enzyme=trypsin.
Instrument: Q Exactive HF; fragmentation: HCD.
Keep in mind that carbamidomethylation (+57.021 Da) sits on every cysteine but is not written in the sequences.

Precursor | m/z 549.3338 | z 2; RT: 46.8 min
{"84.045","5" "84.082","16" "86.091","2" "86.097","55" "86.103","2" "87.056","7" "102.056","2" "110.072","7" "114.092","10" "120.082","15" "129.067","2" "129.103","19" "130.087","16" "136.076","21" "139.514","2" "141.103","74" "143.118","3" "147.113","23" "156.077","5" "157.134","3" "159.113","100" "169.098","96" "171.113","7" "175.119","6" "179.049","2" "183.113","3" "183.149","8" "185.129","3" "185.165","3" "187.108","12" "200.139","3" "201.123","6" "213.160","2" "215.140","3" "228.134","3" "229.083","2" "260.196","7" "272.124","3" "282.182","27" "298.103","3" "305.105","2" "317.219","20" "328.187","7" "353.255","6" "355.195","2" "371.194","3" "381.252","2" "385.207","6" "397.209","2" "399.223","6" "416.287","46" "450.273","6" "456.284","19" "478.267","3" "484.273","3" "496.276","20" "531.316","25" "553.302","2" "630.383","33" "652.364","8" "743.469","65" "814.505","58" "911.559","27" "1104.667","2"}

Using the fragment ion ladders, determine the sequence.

For precursor m/z 549.3338 and charge 2+: neutral mass 1096.653 Da.

The y-ion series, read from the C-terminus, with a start of 19.018 (water plus a proton):
y1 147.113: +128.095 = K
y2 260.196: +113.083 = L/I
y3 317.219: +57.023 = G
y4 416.287: +99.068 = V
y5 531.316: +115.029 = D
y6 630.383: +99.067 = V
y7 743.469: +113.086 = L/I
y8 814.505: +71.036 = A
y9 911.559: +97.054 = P
MH+ minus the last y ion: 186.10 = a gap that fits S + V (order open)

b series (read from the N-terminus; start 1.007, a proton):
b2 187.108: +186.101 = a gap that fits S + V (order open)
b4 355.195: +168.087 = a gap that fits A + P (order open)

The steps fix [186.101]PALVDVGLK, where a mass stands for residues that they leave open. Mass does not tell L from I, so L stands for either.

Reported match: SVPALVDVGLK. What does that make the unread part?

186.101 = SV (calculated 186.100)
Peptide mass: 1096.649 Da (calculated).

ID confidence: 0.99
Peaks accounted for: y1 147.113; y2 260.196; y3 317.219; y4 416.287; y5 531.316; y6 630.383; y7 743.469; y8 814.505; y9 911.559; y9(2+) 456.284; b2 187.108; b4 355.195; y1-H2O 129.103; y1-NH3 130.087; b2-H2O 169.098; b5-H2O 450.273; a2 159.113; int. GL-CO 143.118; int. AL-CO 157.134; int. GL 171.113; int. AL 185.129; int. LV-CO 185.165; int. LV 213.160; int. DVG 272.124; int. PAL 282.182; int. LVD 328.187; int. VDVG 371.194; int. VPAL 381.252; int. DVGL 385.207; int. ALVD 399.223; int. PALVD 496.276; imm(K-NH3) 84.082; imm(L/I) 86.097